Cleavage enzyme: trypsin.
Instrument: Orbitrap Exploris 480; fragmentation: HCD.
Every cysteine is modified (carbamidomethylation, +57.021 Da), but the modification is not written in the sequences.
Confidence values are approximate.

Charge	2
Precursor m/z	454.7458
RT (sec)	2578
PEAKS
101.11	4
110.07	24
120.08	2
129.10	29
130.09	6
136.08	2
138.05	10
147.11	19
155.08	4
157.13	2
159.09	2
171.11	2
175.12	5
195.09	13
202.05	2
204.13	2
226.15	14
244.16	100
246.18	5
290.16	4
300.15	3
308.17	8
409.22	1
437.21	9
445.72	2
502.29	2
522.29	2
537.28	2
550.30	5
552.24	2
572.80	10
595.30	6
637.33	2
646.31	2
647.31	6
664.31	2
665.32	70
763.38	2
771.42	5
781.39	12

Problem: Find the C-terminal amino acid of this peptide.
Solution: Lysine, K.

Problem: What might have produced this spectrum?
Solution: HGLEIDPK
Certainty: 99%

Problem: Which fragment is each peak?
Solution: imm K = 101.11, imm H = 110.07, y1-H2O = 129.10, y1-NH3 = 130.09, y1 = 147.11, int GL = 171.11, b2 = 195.09, y2-H2O = 226.15, y2 = 244.16, b3-H2O = 290.16, int GLE = 300.15, b3 = 308.17, a4 = 409.22, b4 = 437.21, b5 = 550.30, a6 = 637.33, b6-H2O = 647.31, b6 = 665.32, y7 = 771.42

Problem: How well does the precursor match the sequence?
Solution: The deviation from the calculated m/z of 454.7454 is +0.8 ppm.

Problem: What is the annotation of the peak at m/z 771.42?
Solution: m/z 771.42 is assigned as y7, that is, the last 7 residues (GLEIDPK), charge 1+.